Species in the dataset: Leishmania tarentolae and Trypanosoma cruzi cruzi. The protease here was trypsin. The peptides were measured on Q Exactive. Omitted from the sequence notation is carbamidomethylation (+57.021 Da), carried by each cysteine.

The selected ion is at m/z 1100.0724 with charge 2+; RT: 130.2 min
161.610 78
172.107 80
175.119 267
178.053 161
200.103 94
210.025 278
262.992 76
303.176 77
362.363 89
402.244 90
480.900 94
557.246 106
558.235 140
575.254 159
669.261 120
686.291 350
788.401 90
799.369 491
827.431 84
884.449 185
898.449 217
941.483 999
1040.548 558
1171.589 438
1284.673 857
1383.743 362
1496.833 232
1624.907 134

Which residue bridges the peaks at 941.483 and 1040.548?
The separation is 99.065, consistent with valine (V) at residue mass 99.068.

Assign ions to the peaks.
175.119 → y_1+ +R
303.176 → y_2+ +Q
402.244 → y_3+ +V
827.431 → y_7+
884.449 → y_8+ +G
941.483 → y_9+ +G
1040.548 → y_10+ +V
1171.589 → y_11+ +M
1284.673 → y_12+ +L
1383.743 → y_13+ +V
1496.833 → y_14+ +L
1624.907 → y_15+ +Q
200.103 → b_2+ +QA
575.254 → b_5+ +FNN
557.246 → b_5-H2O+
558.235 → b_5-NH3+
686.291 → b_6-NH3+
799.369 → b_7-NH3+
898.449 → b_8-NH3+
172.107 → a_2+

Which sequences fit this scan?
  QAFNNQLVLMVGGPAEQVQR (99%)

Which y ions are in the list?
y1, y2, y3, y7, y8, y9, y10, y11, y12, y13, y14 and y15.